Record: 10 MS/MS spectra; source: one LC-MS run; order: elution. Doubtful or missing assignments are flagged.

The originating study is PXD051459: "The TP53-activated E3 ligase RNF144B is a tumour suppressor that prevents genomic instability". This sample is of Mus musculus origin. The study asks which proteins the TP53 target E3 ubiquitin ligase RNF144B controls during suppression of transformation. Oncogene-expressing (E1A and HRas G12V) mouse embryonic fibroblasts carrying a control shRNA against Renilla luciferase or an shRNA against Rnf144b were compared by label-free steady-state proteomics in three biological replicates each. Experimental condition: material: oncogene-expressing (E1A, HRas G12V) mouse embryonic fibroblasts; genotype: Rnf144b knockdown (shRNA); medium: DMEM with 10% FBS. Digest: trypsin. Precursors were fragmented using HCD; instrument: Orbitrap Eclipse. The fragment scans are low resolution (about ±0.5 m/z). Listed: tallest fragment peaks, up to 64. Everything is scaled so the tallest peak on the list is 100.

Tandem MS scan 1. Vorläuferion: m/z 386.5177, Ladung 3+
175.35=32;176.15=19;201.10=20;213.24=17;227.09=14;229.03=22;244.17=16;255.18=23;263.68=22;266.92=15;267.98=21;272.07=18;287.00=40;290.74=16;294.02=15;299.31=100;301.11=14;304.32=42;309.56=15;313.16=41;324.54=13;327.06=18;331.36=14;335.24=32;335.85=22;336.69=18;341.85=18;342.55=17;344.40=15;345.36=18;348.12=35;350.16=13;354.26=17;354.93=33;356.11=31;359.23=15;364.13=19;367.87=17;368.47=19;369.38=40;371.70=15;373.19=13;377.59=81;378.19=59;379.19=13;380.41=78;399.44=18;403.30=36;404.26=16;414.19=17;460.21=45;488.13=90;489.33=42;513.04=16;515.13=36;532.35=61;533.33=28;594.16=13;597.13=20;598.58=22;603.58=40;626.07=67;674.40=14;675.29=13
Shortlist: {"DRSEHEVER isolated at M+1": 0.99}
Ion assignments: y1 +R = 175.35; y2 +E = 304.32; y3 +V = 403.30; y4 +E = 532.35; y5 2+ +H = 335.24; y8 3+ +RSE = 348.12; b2 +DR = 272.07; b3 +S = 359.23; b4 +E = 488.13; b5 2+ +H = 313.16; b6 2+ +E = 377.59; b2-NH3 = 255.18; a2 = 244.17; y4 2+ or y6 3+ = 266.92; prec-H2O 3+ = 380.41; y4 iso1 = 533.33

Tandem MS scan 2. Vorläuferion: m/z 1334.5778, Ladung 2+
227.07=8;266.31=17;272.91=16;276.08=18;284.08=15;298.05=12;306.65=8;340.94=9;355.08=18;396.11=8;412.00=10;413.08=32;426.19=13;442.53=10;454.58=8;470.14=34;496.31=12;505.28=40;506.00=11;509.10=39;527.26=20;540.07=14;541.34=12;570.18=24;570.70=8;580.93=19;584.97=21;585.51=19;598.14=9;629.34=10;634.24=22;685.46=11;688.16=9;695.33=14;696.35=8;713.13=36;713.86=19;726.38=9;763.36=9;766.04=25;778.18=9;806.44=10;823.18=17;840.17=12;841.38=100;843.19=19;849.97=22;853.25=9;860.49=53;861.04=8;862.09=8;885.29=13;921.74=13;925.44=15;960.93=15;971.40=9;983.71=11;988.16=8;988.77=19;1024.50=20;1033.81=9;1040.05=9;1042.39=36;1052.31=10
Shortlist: {"DPAEGN(deam)GAQPEATPGDGDKPEETQEK": 0.98}
Ion assignments: y2 +EK = 276.08; y4 +TQ = 505.28; y5 +E = 634.24; y6 +E = 763.36; y7 +P = 860.49; y8 +K = 988.16; y14 2+ = 766.04; y20 2+ = 1042.39; b3 +DPA = 284.08; b4 +E = 413.08; b5 +G = 470.14; b8 +N(deam)GA = 713.13; b9 +Q = 841.38; y8-NH3 = 971.40; b8-H2O = 695.33; b9-H2O = 823.18

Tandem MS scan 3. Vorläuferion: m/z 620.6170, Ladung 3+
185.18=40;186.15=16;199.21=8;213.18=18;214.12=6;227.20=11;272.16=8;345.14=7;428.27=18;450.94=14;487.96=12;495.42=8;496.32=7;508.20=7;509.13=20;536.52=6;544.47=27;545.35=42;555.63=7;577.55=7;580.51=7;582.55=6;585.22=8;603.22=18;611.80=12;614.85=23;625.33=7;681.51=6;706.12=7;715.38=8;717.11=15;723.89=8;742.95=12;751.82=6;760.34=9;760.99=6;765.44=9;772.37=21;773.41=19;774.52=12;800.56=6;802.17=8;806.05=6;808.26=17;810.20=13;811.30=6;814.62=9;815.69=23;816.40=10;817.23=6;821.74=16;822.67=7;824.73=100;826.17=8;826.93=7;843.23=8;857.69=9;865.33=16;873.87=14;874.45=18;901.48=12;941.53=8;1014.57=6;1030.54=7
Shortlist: {"EAQEEQVSGVETGNEPR isolated at M+1": 0.25, "NAEYFQFDIQDHFGK isolated at M+1": 0.10}
The fragments do not clearly separate these candidates.
Ion assignments (top candidate): y2 +PR = 272.16; y7 = 802.17; y16 2+ = 865.33; b6 = 715.38; b16 2+ = 843.23; y8 or b8 = 901.48

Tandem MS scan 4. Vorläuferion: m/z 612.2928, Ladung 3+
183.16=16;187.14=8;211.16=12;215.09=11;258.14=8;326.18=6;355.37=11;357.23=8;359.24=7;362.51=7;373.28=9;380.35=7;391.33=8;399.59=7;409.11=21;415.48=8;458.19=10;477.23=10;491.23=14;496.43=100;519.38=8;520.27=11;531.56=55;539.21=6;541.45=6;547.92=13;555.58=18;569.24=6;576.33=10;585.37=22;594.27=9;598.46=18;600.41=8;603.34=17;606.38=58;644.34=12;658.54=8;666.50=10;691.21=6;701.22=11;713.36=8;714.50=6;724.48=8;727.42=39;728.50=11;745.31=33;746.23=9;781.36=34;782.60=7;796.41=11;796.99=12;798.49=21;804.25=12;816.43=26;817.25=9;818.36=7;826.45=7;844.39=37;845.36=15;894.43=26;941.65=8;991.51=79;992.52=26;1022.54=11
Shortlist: {"WRN(deam)GETVPIDEQFDK": 0.90}
Ion assignments: y3 +FDK = 409.11; y6 +DEQ = 781.36; y7 +I = 894.43; y8 +P = 991.51; y8 2+ = 496.43; b3 +WRN(deam) = 458.19; b4 2+ +G = 258.14; b5 +E = 644.34; b6 +T = 745.31; b6 2+ = 373.28; b7 +V = 844.39; b10 2+ +PID = 585.37; y4-NH3 = 520.27; b2-NH3 = 326.18; b6-H2O = 727.42; b7-H2O = 826.45; b10-H2O 2+ = 576.33; prec-H2O 3+ = 606.38; b6-H2O iso1 = 728.50; b6 iso1 = 746.23; b7 iso1 = 845.36; y8 iso1 = 992.52

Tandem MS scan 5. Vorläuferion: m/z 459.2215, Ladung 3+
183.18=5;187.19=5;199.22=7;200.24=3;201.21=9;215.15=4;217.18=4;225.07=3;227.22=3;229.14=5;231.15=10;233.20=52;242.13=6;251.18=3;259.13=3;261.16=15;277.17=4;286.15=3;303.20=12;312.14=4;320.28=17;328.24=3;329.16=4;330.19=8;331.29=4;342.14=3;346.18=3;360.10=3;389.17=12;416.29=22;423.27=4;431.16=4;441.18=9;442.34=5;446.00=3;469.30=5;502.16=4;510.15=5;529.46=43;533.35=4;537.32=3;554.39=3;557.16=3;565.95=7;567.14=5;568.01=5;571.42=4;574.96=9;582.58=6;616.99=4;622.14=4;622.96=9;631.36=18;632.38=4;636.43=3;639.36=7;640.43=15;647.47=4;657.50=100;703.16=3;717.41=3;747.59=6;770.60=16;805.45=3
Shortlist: {"EDAGEDTALLGAGR isolated at M+1": 0.50}
Ion assignments: y3 +AGR = 303.20; y7 = 657.50; b5 = 502.16; y7-NH3 = 640.43

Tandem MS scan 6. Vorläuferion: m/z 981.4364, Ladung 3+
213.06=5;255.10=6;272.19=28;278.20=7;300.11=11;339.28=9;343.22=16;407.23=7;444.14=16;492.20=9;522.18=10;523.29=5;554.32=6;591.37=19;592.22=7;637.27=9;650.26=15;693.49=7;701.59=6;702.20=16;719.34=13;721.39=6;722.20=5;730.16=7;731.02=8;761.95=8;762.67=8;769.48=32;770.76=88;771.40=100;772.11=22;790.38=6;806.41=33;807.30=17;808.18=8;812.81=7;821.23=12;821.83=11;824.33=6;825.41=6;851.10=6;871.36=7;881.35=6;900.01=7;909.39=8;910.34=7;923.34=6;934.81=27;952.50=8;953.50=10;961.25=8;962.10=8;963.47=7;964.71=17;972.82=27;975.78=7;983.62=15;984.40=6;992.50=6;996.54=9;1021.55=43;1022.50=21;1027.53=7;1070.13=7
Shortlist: {"GGYDGYRPSFSNTPN(deam)SGYSQSQFTAPR": 0.60, "GGYDGYRPSFSN(deam)TPNSGYSQSQFTAPR": 0.25, "GGYDGYRPSFSNTPNSGYSQ(deam)SQFTAPR": 0.05}
Too few site-determining ions to place the modification firmly.
Ion assignments (top candidate): y2 +PR = 272.19; y3 +A = 343.22; y4 +T = 444.14; y5 +F = 591.37; y6 +Q = 719.34; y7 +S = 806.41; y9 +SQ = 1021.55; y14 2+ = 770.76; y15 2+ +T = 821.23; b3 +GGY = 278.20; b7 = 769.48; b9 +PS = 953.50; y14-H2O 2+ = 761.95; b18-H2O 2+ = 952.50; y5 iso1 = 592.22; y7 iso1 = 807.30; y9 iso1 = 1022.50

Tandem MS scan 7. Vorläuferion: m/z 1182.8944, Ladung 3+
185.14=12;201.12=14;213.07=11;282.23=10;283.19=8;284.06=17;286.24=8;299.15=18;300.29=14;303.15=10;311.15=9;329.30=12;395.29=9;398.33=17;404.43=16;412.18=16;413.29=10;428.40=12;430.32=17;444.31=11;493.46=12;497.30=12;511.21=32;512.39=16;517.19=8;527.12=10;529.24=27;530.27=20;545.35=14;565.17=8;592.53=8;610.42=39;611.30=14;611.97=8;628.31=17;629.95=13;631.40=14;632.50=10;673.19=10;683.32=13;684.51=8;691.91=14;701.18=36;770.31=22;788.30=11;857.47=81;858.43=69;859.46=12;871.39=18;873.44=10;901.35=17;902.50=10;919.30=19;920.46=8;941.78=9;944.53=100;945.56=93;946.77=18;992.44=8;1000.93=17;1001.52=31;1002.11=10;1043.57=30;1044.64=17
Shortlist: {"VLSQTVPSSGTN(deam)GVSMPADC(cam)TGPATSVSPENLTQR": 0.80, "VLSQTVPSSGTNGVSMPADC(cam)TGPATSVSPEN(deam)LTQR": 0.05}
Too few site-determining ions to place the modification firmly.
Ion assignments (top candidate): y2 +QR = 303.15; y3 +T = 404.43; y4 +L = 517.19; y5 +N = 631.40; y7 +PE = 857.47; y8 +S = 944.53; y9 +V = 1043.57; y19 2+ = 1000.93; b2 +VL = 213.07; b4 +SQ = 428.40; b5 +T = 529.24; b6 +V = 628.31; y2-NH3 = 286.24; b3-H2O = 282.23; b5-H2O = 511.21; b6-H2O = 610.42; a2 = 185.14; b6-H2O iso1 = 611.30; y9 iso1 = 1044.64

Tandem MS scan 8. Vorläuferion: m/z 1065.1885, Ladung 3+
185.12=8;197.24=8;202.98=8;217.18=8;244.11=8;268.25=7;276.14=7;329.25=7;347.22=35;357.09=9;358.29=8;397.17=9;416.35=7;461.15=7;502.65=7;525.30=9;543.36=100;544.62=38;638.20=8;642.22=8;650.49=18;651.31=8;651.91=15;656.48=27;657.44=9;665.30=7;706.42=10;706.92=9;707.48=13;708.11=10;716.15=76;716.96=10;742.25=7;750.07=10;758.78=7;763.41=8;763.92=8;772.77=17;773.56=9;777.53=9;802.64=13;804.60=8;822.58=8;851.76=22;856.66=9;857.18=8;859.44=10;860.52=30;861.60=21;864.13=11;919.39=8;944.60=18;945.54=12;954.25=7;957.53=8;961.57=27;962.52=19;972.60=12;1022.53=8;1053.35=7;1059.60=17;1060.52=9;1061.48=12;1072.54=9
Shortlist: {"TTEELDRVDQNELVSASESQTGFLPVAEK isolated at M+1": 0.45, "TTEELDRVDQN(deam)ELVSASESQTGFLPVAEK": 0.35, "TTEELDRVDQ(deam)NELVSASESQTGFLPVAEK": 0.05}
Ion assignments (top candidate): y2 +EK = 276.14; y3 +A = 347.22; y5 +PV = 543.36; y6 +L = 656.48; y8 +GF = 860.52; y9 +T = 961.57; b4 = 461.15; b9 = 1059.60; b12 2+ +QNE = 716.15; y3-H2O = 329.25; y5-H2O = 525.30; b2-H2O = 185.12; b15-H2O 2+ = 856.66; b8 or b17 2+ = 944.60; y6 iso1 = 657.44; y9 iso1 = 962.52; b9 iso1 = 1060.52

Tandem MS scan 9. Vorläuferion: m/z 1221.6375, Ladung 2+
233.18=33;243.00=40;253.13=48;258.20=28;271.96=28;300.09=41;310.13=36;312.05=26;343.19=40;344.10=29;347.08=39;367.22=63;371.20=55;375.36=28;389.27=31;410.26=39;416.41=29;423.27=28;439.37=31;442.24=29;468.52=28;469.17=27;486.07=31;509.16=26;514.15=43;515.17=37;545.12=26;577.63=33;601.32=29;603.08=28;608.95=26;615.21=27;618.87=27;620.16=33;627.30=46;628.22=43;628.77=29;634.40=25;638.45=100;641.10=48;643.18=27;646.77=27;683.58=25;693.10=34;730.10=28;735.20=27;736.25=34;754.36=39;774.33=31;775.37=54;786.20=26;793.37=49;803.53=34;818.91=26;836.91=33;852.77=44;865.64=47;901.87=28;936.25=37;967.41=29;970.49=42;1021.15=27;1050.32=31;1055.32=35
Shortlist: {"DHGGFLFITPTFQNLDGLPVPR isolated at M+1": 0.99}
Ion assignments: y3 +VPR = 371.20; y6 +GLP = 638.45; b2 +DH = 253.13; b3 +G = 310.13; b4 +G = 367.22; b5 +F = 514.15; b6 +L = 627.30; b7 +F = 774.33; b9-H2O = 970.49

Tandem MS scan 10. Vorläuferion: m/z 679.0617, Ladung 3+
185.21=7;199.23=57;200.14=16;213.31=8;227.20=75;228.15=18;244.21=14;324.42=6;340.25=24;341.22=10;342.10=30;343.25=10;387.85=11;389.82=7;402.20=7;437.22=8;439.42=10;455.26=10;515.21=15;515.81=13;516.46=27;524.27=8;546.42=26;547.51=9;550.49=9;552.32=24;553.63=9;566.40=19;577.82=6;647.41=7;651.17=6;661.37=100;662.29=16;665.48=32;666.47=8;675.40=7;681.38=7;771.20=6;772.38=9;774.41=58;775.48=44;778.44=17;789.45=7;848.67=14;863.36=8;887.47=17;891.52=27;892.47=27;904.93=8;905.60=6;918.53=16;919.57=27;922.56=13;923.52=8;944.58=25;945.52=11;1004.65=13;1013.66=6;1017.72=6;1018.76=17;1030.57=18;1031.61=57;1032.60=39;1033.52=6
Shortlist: {"LLLPEDPLISGLLN(deam)SQALK": 0.80, "LLLPEDPLISGLLNSQ(deam)ALK": 0.15}
Too few site-determining ions to place the modification firmly.
Ion assignments (top candidate): y6 = 661.37; y7 +L = 774.41; y7 2+ = 387.85; y8 +L = 887.47; y9 +G = 944.58; y10 +S = 1031.61; y10 2+ = 516.46; y16 2+ = 848.67; y17 2+ +L = 904.93; b2 +LL = 227.20; b3 +L = 340.25; b4 +P = 437.22; b5 +E = 566.40; b6 +D = 681.38; b7 +P = 778.44; b8 +L = 891.52; b9 +I = 1004.65; y10-H2O = 1013.66; a2 = 199.23; y5 or b10 2+ = 546.42; y6 iso1 = 662.29; y9 iso1 = 945.52; y10 iso1 = 1032.60